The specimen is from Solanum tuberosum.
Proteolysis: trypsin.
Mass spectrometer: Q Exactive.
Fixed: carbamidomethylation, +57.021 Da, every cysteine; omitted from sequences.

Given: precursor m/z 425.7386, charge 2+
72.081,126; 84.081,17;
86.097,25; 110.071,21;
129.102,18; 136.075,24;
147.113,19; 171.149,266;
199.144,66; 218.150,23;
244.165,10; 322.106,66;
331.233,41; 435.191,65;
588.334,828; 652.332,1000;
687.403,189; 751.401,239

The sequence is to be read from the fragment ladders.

The precursor sits at m/z 425.7386 with charge 2+, so the neutral mass is 849.463 Da.

Starting from water plus a proton (19.018), the y series reads from the C-terminus:
y1 147.113: +128.095 = K
y2 218.150: +71.037 = A
y3 331.233: +113.083 = L/I
y? 652.332: +321.099 = an unassigned stretch
y? 751.401: +99.069 = V
Step from the last y ion to MH+: 99.07 = V

From these steps alone: VV[gap 321.099]LAK. L = Leu or Ile.

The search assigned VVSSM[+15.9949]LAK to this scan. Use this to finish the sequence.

SSM[+15.9949] accounts for the 321.099 gap (calc. 321.099).
Calculated mass 849.463 Da; observed 849.463 Da.

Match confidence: 99%
Peak identities:
72.081: Imm-V
84.081: Imm-K-NH3
86.097: Imm-L/I
129.102: y(1)-H2O
147.113: y(1)
171.149: a(2)
199.144: b(2)
218.150: y(2)
322.106: internal-SSM[+15.9949]
331.233: y(3)
435.191: internal-SSM[+15.9949]L
588.334: y(6)-CH4SO
652.332: y(6)
687.403: y(7)-CH4SO
751.401: y(7)